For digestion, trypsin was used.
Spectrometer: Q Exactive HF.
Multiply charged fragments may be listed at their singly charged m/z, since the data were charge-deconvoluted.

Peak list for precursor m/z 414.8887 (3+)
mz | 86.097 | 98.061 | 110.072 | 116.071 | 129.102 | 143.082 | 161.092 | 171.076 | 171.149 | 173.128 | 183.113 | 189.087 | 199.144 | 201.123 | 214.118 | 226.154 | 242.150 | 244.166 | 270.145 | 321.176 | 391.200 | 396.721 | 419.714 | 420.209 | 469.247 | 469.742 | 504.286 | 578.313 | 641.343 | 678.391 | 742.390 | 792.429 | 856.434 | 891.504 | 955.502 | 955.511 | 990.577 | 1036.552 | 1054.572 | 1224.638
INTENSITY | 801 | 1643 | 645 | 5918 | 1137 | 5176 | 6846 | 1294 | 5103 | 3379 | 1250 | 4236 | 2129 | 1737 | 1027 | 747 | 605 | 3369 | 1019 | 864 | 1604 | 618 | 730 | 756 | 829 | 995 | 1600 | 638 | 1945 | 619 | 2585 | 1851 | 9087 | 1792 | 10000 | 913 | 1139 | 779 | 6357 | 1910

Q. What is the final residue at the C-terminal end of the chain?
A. Lysine, written K.

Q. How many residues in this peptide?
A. 11 residues in total.

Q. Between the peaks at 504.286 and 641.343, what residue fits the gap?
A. With a residue mass of 137.059, histidine (H) matches the gap of 137.057.

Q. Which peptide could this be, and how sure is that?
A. STVVNTHLM(ox)PK (prob. 0.99)

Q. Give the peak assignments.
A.
y_8+ 955.502
y_7+ 856.434
a_2+ 161.092
y_9+ 1054.572
int(VV-CO) 171.149
b_2+ 189.087
int(TV-CO) 173.128
y_2+ 244.166
y_6+ 742.390
int(VV) 199.144
y_5+ 641.343
y_8-CH4SO+ 891.504
int(TV) 201.123
y_3+ 391.200
y_4+ 504.286
b_2-H2O+ 171.076
int(TV-H2O) 183.113
y_9-CH4SO+ 990.577
y_1-H2O+ 129.102
int(VN) 214.118
b_3-H2O+ 270.145
y_8-NH3++ 469.742
y_5++ 321.176
y_8-H2O++ 469.247
imm(L/I) 86.097
y_9-H2O+ 1036.552
y_7-NH3++ 420.209
y_2-H2O+ 226.154
y_7-H2O++ 419.714
imm(H) 110.072
y_10++ 578.313
y_6-CH4SO+ 678.391